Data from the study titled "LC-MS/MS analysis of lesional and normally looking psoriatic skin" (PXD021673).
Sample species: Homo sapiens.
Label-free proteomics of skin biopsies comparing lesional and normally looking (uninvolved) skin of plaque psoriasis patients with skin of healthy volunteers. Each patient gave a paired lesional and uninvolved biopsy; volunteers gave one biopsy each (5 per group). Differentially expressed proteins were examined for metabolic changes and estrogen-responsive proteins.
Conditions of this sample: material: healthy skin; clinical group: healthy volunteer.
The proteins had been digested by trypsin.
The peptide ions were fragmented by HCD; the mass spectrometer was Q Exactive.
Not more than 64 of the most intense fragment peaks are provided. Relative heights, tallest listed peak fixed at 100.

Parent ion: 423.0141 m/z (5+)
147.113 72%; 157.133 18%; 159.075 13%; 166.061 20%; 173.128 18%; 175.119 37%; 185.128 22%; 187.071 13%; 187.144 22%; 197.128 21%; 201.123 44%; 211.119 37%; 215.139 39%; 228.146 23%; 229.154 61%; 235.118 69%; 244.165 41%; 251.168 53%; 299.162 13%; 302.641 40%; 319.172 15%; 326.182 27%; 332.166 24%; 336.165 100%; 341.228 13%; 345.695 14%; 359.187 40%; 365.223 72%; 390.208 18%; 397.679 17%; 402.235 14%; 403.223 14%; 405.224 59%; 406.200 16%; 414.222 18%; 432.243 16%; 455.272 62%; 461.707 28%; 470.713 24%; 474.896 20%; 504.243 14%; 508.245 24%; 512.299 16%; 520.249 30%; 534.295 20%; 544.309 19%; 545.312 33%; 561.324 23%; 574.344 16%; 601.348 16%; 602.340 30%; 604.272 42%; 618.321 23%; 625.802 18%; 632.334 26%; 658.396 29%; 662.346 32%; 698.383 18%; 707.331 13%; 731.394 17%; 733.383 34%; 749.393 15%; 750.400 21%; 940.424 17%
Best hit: ARLNFSHGTHEYHAETIK (confident)
Modified residues: none
Elemental formula: C93H139N29O28
Calculated mass: 2110.0344 Da
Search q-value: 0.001
From protein: Pyruvate kinase PKM (PKM, P14618)
Organism: Homo sapiens
Residues whose order the peaks leave open: A1-R2, H7-E11, A14-I17
Peak assignments:
147.113  y_1
211.119  b_2-NH3
228.146  b_2
341.228  b_3
455.272  b_4
474.896  y_12^3
561.324  y_5
574.344  a_5
602.340  b_5
625.802  b_11^2
698.383  y_6
707.331  b_12^2